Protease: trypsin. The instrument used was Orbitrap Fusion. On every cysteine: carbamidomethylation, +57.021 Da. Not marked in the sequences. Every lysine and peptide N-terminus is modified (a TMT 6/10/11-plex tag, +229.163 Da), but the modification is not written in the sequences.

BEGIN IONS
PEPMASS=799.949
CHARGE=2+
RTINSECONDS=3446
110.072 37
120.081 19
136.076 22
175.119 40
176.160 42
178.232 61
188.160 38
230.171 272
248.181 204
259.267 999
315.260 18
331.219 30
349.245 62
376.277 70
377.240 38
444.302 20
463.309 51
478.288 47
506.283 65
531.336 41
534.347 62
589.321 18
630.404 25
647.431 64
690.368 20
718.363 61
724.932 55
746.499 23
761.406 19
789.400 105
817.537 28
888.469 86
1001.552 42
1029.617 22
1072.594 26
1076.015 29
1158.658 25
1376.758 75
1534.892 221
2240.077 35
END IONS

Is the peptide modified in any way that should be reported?
Yes, specifically oxidation on M3.

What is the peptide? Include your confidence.
FEM(+15.99)EAVLASK [very strong]

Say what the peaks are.
F immonium (120.08), whole tag (230.17), a1+ (349.25), y1+ (376.28), b1+ (377.24), y2+ (463.31), a2+ (478.29), b2+ (506.28), y3+ (534.35), b3-CH4SO+ (589.32), y4-NH3+ (630.40), y4+ (647.43), b4-CH4SO+ (718.36), y5+ (746.50), b5-CH4SO+ (789.40), y6+ (817.54), b6-CH4SO+ (888.47), b7-CH4SO+ (1001.55), y8-CH4SO+ (1029.62), b8-CH4SO+ (1072.59), y9-CH4SO+ (1158.66)

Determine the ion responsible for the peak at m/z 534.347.
The ion y3+ gives the peak at m/z 534.347; it corresponds to the last 3 residues (ASK), charge 1+.